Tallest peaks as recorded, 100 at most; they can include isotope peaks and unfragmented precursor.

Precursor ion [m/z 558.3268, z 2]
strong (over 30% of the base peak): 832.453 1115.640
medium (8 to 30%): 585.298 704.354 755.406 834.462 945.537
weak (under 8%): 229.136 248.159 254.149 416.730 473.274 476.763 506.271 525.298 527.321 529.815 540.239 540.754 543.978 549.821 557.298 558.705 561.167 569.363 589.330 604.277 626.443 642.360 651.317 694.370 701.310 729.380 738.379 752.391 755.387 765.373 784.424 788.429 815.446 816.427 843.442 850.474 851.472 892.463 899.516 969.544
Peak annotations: 248.159 (y2); 416.730 (y7^2); 473.274 (y8^2); 476.763 (b9-17^2); 527.321 (b5); 529.815 (y9^2); 589.330 (y5); 704.354 (y6); 738.379 (b7-17); 755.406 (b7); 832.453 (y7); 850.474 (b8-18); 851.472 (b8-18 13C); 945.537 (y8); 969.544 (b9); 1115.640 (p)
ID: GLIKDNNLTK
Confidence: confident, 99%
Competing matches: n/a
Mods: none
Elemental formula: C48H86N14O16
Calculated monoisotopic mass: 1114.6346 Da
Mass error: +4.0 ppm
Share of listed intensity explained: 62%
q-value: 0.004
Neutral mass: 1114.639 Da
Peptide ends: one end was not made by the enzyme
Order not fixed by the main ion series: none

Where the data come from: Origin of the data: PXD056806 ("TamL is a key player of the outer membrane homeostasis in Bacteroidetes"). The sample was taken from Flavobacterium johnsoniae. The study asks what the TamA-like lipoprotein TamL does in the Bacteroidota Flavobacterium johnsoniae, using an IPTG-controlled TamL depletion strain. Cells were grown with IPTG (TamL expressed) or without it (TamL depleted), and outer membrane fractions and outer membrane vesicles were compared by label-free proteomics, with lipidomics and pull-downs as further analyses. Recorded for this sample: medium: CYE medium. Cleaved with trypsin. MS/MS acquired on timsTOF Pro.